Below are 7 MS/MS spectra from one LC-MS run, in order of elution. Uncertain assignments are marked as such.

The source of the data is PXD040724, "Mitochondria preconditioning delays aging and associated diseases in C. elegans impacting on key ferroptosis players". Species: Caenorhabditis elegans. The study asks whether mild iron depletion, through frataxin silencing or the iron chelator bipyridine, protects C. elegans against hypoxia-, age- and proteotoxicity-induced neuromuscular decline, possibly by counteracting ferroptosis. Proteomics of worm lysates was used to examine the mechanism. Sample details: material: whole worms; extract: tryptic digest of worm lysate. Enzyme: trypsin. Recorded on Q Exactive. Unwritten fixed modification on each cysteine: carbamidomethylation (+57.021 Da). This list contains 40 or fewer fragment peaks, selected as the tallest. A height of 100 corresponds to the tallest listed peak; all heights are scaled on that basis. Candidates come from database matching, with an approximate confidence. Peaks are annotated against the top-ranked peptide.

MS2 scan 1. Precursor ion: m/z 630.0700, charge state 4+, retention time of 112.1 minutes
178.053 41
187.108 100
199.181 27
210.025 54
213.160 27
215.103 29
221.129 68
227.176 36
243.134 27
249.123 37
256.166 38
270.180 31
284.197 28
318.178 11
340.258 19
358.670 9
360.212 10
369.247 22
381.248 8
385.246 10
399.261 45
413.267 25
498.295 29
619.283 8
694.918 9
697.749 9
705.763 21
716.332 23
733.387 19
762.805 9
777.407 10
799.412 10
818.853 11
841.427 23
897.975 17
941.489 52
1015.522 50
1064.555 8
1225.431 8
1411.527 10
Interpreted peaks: 318.178 (y4), 733.387 (y8), 841.427 (y16^2+), 897.975 (y17^2+ +I), 941.489 (y18^2+ +S), 1064.555 (y20^2+ +VF), 215.103 (b2 +DV), 187.108 (a2)
Likeliest peptide: DVSSVFSIENDHLVQIETGKGGGK with an M+1 precursor - probable
Elemental formula: C108H174N30O39
Intensity explained: 25%

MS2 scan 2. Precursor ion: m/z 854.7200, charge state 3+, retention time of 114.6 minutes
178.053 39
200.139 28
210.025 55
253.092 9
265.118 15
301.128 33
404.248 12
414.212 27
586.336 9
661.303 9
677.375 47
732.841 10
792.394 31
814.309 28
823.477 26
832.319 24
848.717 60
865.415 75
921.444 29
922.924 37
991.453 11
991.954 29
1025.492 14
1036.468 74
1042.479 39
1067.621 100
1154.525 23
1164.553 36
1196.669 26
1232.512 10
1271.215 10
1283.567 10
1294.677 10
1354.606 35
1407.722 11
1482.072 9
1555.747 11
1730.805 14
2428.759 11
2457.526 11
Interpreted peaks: 677.375 (y6), 792.394 (y7 +D), 921.444 (y8 +E), 1036.468 (y9 +D), 1164.553 (y10 +K), 865.415 (y15^2+), 922.924 (y16^2+ +D), 991.453 (y17^2+ +H), 832.319 (b6), 814.309 (b6-18), 1232.512 (b10-18), 265.118 (a2), 848.717 (precursor-17^3+), 253.092 (internal HD), 991.954 (y17^2+ M+1)
Likeliest peptide: EYWTHDPYSAFKDEDGNIFAR with an M+1 precursor - probable
Elemental formula: C117H157N29O37
Intensity explained: 47%

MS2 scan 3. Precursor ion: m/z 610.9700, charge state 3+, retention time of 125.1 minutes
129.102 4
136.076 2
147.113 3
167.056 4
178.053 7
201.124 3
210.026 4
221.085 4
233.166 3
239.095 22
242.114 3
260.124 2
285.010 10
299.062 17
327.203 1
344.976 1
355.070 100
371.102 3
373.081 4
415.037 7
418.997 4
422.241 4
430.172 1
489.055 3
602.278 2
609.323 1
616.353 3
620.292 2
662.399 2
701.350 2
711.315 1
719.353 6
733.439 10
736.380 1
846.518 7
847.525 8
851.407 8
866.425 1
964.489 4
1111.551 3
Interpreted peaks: 147.113 (y1 +K), 422.241 (y3 +FQ), 736.380 (y5 +QW), 851.407 (y6 +D), 964.489 (y7 +L), 1111.551 (y8 +F), 260.124 (b5^2+), 620.292 (b6 +T), 719.353 (b7 +V), 866.425 (b8 +F), 129.102 (y1-18), 602.278 (b6-18), 701.350 (b7-18)
Likeliest peptide: SKDSTTVFLDQWFQK with an M+1 precursor - probable
Elemental formula: C84H124N20O26
Intensity explained: 15%

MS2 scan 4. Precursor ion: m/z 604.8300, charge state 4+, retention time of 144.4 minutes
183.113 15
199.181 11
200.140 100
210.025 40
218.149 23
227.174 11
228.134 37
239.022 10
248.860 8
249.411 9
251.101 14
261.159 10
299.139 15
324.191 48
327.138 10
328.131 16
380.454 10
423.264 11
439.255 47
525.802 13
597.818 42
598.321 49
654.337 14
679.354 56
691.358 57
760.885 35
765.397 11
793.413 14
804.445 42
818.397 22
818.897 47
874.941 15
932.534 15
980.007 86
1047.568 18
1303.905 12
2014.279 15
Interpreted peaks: 218.149 (y2 +AK), 691.358 (y7), 804.445 (y8 +L), 932.534 (y9 +K), 1047.568 (y10 +D), 597.818 (y11^2+ +F), 679.354 (y12^2+ +Y), 760.885 (y13^2+ +Y), 818.397 (y14^2+ +D), 874.941 (y15^2+ +L), 980.007 (y17^2+ +PL), 228.134 (b2 +NL), 439.255 (b8-18^2+), 200.140 (a2), 199.181 (internal LL-28), 227.174 (internal LL), 598.321 (y11^2+ M+1), 818.897 (y14^2+ M+1)
Likeliest peptide: NLTKPLLDYYFDKLSSGLEAK with an M+1 precursor - secure
Elemental formula: C112H175N25O34
Intensity explained: 71%

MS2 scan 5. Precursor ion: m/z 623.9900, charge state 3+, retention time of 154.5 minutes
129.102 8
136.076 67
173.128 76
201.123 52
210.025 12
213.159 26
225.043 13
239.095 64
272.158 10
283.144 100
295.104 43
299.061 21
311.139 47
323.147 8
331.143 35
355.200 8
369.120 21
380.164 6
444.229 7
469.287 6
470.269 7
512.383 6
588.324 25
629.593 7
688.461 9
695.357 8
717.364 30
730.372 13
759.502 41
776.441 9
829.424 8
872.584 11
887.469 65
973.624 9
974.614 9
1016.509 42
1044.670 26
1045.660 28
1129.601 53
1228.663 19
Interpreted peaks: 588.324 (y4), 717.364 (y5 +E), 887.469 (y7 +GL), 1016.509 (y8 +E), 1129.601 (y9 +L), 1228.663 (y10 +V), 730.372 (y12^2+ +AC), 311.139 (b2 +FY), 283.144 (a2), 213.159 (internal VL), 331.143 (internal VAC), 444.229 (internal ACVL), 136.076 (Imm-Y)
Likeliest peptide: FYVACVLEGLEYLHR with an M+1 precursor - secure
Elemental formula: C87H129N21O23S
Intensity explained: 50%

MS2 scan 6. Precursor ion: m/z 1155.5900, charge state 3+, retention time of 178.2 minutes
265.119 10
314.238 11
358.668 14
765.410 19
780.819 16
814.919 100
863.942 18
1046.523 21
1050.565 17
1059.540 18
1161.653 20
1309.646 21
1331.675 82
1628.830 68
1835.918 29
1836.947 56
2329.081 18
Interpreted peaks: 1046.523 (y8), 1331.675 (y11 +GDL), 1628.830 (y14 +PTV), 814.919 (y14^2+), 1161.653 (b11)
Likeliest peptide: LLDNVSVHGILLDSIMDPTVGDLDEWKEIAR with an M+1 precursor - uncertain or LLDN[+0.9840]VSVHGILLDSIMDPTVGDLDEWKEIAR - outside chance
A deamidated peptide is hard to tell from a heavier isotope of the unmodified one.

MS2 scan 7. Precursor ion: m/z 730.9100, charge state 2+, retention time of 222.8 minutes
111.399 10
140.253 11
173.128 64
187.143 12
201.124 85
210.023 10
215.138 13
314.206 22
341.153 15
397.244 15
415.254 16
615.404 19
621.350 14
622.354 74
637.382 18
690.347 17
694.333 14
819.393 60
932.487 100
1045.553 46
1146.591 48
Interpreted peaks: 690.347 (y5), 819.393 (y6 +E), 932.487 (y7 +I), 1045.553 (y8 +L), 201.124 (b2 +SL), 314.206 (b3 +L), 415.254 (b4 +T), 621.350 (y10-18^2+), 397.244 (b4-18), 173.128 (a2), 187.143 (internal LT-28), 215.138 (internal LT)
Likeliest peptide: SLLTLIESWLER with an M+1 precursor - secure
Elemental formula: C67H110N16O20
Intensity explained: 68%